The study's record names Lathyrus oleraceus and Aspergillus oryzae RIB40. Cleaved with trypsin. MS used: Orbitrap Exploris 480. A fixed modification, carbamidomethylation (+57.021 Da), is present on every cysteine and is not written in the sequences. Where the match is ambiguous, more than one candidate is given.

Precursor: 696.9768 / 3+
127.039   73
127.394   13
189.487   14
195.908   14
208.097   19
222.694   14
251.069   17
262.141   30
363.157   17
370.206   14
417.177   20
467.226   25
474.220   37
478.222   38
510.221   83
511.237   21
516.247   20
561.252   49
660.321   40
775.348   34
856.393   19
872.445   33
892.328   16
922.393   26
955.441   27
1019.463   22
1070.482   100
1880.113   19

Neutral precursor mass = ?
2087.909 Da, from (m/z − 1.00728) × 3.

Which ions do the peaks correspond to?
y2 262.141
b4 467.226
y4 474.220
y9-64^2 478.222
y9^2 510.221
y5 561.252
y6 660.321
y7 775.348
b7 856.393
y9-64 955.441
b9 1070.482

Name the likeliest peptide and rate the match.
{"ITDHPEYVDPM(ox)DVSPDDK": "almost certain"}